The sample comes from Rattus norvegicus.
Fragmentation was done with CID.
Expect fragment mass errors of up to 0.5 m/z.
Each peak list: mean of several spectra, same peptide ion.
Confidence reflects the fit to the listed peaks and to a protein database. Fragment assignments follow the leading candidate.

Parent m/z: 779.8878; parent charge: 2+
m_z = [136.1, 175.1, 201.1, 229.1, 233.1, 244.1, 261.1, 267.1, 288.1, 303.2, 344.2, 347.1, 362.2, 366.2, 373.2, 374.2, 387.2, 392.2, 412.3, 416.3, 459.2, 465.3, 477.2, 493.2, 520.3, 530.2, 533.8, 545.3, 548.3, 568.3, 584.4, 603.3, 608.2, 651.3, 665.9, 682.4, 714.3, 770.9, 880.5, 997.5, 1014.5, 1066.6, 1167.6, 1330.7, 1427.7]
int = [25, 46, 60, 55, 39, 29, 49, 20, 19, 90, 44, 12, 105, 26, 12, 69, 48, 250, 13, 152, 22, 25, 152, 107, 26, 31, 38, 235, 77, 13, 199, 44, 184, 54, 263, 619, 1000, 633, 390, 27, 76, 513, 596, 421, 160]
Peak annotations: 175.1 [y1], 303.2 [y2], 416.3 [y3], 545.3 [y4], 682.4 [y5], 880.5 [y7], 1066.6 [y9], 533.8 [y9++], 1167.6 [y10], 584.4 [y10++], 1330.7 [y11], 665.9 [y11++], 1427.7 [y12], 714.3 [y12++], 229.1 [b2], 392.2 [b3], 493.2 [b4], 608.2 [b5], 1014.5 [b9], 374.2 [b3-H2O], 997.5 [b9-NH3], 201.1 [a2], 465.3 [a4], 651.3 [a6], 770.9 [precursor-H2O++], 136.1 [immonium Y]
Leading candidate: MPYTDAVVHEIQR 0.99
PTMs: none
Theoretical neutral mass: 1557.7610 Da
Share of listed intensity explained: 89%
Bonds covered: 11 of 12
From protein: Cytochrome P450 2C11 (Cyp2c11, P08683)